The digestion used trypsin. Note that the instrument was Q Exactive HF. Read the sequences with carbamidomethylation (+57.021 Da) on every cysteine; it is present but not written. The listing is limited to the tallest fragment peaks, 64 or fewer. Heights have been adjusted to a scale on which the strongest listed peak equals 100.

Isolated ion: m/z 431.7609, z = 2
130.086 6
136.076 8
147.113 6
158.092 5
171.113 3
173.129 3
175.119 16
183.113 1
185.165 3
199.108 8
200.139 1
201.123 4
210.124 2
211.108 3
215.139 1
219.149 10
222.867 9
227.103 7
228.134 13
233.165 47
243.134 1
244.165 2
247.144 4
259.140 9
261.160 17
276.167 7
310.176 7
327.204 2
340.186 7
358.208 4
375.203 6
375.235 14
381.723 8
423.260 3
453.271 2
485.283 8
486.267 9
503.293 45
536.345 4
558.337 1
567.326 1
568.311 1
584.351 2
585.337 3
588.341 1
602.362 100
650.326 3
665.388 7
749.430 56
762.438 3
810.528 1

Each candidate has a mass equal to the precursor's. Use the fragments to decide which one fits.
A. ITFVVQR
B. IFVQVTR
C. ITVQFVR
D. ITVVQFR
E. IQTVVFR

B (IFVQVTR). Matched ions (b and y): 3 for A, 7 for B, 3 for C, 3 for D and 2 for E.

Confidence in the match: high
Assignments:
m/z 175.119: y1 +R
m/z 276.167: y2 +T
m/z 375.235: y3 +V
m/z 503.293: y4 +Q
m/z 602.362: y5 +V
m/z 749.430: y6 +F
m/z 261.160: b2 +IF
m/z 158.092: y1-NH3
m/z 259.140: y2-NH3
m/z 358.208: y3-NH3
m/z 485.283: y4-H2O
m/z 486.267: y4-NH3
m/z 584.351: y5-H2O
m/z 585.337: y5-NH3
m/z 233.165: a2
m/z 173.129: internal VT-CO
m/z 183.113: internal VT-H2O
m/z 200.139: internal VQ-CO
m/z 201.123: internal VT
m/z 219.149: internal FV-CO
m/z 228.134: internal VQ
m/z 247.144: internal FV
m/z 327.204: internal VQV
m/z 375.203: internal FVQ
Another precursor seems to contribute: TPELLYK (2+, m/z 432.25): y1 147.113, b2 199.108, y2 310.176, y3 423.260, y4 536.345, y5 665.388, y6 762.438